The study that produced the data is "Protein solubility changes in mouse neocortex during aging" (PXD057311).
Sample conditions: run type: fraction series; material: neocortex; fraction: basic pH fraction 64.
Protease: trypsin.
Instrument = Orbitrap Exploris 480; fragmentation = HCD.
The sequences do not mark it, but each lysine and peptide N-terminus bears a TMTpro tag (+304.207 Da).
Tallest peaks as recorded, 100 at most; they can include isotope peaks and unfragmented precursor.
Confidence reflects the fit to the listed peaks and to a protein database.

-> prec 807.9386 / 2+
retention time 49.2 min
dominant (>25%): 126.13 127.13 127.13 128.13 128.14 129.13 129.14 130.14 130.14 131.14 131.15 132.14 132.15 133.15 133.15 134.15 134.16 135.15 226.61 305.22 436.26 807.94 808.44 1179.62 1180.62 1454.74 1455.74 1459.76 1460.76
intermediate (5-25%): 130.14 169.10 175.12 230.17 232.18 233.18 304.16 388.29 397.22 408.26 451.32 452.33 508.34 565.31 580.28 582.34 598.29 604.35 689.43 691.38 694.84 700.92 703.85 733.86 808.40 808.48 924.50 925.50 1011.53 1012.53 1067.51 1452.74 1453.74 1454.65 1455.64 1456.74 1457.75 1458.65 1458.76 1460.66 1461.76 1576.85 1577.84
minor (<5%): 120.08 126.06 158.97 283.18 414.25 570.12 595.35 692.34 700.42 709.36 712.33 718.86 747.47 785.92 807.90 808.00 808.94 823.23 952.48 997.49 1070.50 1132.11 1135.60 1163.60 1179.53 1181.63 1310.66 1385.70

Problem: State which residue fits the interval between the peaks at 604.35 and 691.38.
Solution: Spacing 87.03 -> serine (S), residue mass 87.03.

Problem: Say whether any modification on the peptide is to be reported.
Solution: Nope.

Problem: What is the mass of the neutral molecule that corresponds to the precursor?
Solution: 1613.863 Da, the result of (m/z minus 1.00728) times 2.

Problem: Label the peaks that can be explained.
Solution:
175.12,y1 +R
414.25,y4 +PAA
582.34,y6 +PA
924.50,y10
1011.53,y11 +S
1179.62,y13 +PA
436.26,b1 +M
604.35,b3 +PA
691.38,b4 +S
397.22,y4-NH3
565.31,y6-NH3
408.26,a1
807.94,precursor 2+
305.22,tag ion
126.13,tag reporter
127.13,tag reporter
127.13,tag reporter
128.13,tag reporter
128.14,tag reporter
129.13,tag reporter
129.14,tag reporter
130.14,tag reporter
130.14,tag reporter
130.14,tag reporter
131.14,tag reporter
131.15,tag reporter
132.14,tag reporter
132.15,tag reporter
133.15,tag reporter
133.15,tag reporter
134.15,tag reporter
134.16,tag reporter
135.15,tag reporter
808.44,precursor 2+ 13C
808.94,precursor 2+ 13C2
925.50,y10 13C
1012.53,y11 13C
1180.62,y13 13C
1181.63,y13 13C2

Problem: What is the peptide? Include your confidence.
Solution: MPASPSGTPAPAAR - almost certain, 99%

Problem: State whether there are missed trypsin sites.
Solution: It has none.

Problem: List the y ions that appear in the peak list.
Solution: y1, y4, y6, y10, y11 and y13.

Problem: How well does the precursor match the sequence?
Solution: The mass error is +6.6 ppm, as the calculated m/z is 807.9333.

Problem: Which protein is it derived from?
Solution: Nephrocystin-4 (Nphp4, P59240), residues 472 to 485.